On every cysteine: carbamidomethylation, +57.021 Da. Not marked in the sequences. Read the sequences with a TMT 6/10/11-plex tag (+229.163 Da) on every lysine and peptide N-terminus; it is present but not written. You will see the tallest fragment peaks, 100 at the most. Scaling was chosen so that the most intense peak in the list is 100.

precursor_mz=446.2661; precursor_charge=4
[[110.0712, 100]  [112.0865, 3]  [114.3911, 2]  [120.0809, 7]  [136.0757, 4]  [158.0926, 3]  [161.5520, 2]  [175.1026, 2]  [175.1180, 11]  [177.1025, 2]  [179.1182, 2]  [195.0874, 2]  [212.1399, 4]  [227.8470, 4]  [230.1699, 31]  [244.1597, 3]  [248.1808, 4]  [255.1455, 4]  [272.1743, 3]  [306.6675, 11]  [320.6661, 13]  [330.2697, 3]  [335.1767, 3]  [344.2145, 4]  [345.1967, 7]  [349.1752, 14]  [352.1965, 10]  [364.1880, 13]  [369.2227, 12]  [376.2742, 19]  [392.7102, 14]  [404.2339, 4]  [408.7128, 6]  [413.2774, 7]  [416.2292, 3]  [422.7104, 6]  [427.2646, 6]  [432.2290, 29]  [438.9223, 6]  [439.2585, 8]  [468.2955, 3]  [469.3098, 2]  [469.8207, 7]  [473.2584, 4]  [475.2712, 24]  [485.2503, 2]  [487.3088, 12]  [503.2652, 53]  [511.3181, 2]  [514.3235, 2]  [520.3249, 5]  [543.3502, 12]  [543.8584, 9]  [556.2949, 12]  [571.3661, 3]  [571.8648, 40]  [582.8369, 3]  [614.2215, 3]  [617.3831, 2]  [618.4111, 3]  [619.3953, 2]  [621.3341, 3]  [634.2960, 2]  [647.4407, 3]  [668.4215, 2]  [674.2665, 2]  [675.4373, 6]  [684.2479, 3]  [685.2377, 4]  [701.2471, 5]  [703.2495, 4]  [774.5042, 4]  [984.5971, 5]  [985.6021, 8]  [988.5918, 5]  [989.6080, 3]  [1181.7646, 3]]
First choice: DSAHGFLKVPPR
Confidence: firm
Modifications: only the fixed ones | Molecular formula: C76[13C]8H134N20[15N]2O20 | Calculated monoisotopic mass: 1781.0354 Da | Species: Homo sapiens | Neutral mass: 1781.035 Da | Stretches of unproven order: none
Assignments:
110.07,immonium H
112.09,immonium R-NH3
120.08,immonium F
158.09,y1-NH3
175.12,y1
195.09,int HG
230.17,cleaved tag
255.15,y2-NH3
272.17,y2
320.67,b4++
345.20,b1
349.18,b5++
352.20,y3-NH3
369.22,y3
404.23,a2
413.28,y5++
422.71,b6++
427.26,y9+++
432.23,b2
438.92,b8+++
439.26,b8+++ iso1
468.30,y4
469.82,y6++
475.27,a3
485.25,b3-H2O
503.27,b3
543.35,y7++
571.86,y8++
675.44,int GFLK

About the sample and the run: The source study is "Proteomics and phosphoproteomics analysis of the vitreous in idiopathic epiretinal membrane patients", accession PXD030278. Sample species: Homo sapiens. The study characterizes the vitreous proteome and phosphoproteome of patients with idiopathic epiretinal membrane, compared with patients with idiopathic macular hole as controls, to find fibrosis-related biomarkers and therapeutic targets. Samples were TMT-labelled and pooled, with parallel reaction monitoring used for verification. Recorded for this sample: material: vitreous humor. Peptides were generated by digestion with trypsin. MS/MS on Orbitrap Exploris 480, fragmentation by HCD.